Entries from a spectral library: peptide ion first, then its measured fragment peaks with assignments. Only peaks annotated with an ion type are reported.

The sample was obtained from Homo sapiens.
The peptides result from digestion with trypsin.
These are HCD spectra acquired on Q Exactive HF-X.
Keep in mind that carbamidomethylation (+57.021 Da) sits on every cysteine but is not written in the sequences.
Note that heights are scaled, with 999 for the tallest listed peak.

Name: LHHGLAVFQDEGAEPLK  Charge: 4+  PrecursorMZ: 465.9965
120.081 = 999 [Imm-F]
357.249 = 499 [y3]
364.713 = 447 [b7(2+)]
614.351 = 430 [y6]
728.420 = 345 [b7]
102.055 = 244 [Imm-E]
629.350 = 229 [b6]
147.112 = 205 [y1]
438.249 = 189 [b8(2+)]
129.102 = 159 [y1-H2O]
468.280 = 146 [y4-H2O]
130.086 = 120 [y1-NH3]
183.149 = 106 [int. PL-CO]
101.071 = 102 [Imm-Q]
110.071 = 102 [Imm-H]
858.413 = 93 [y8]
558.316 = 91 [b5]
211.144 = 90 [int. PL]
743.399 = 76 [y7]
486.293 = 70 [y4]
315.181 = 68 [b6(2+)]
227.066 = 67 [int. DE-H2O]
875.487 = 65 [b8]
260.197 = 64 [y2]
245.075 = 61 [int. DE]
700.428 = 59 [a7]
725.383 = 57 [y7-H2O]
244.093 = 55 [int. QD]
129.066 = 54 [int. GA]
557.330 = 54 [y5]
559.790 = 41 [b10(2+)]
502.275 = 40 [b9(2+)]
Match confidence: 99%

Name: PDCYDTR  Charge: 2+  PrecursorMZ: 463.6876
276.166 = 999 [y2]
829.309 = 778 [y6]
714.282 = 415 [y5]
175.120 = 217 [y1]
213.087 = 205 [b2]
136.076 = 178 [Imm-Y]
373.112 = 122 [b3]
Match confidence: 98%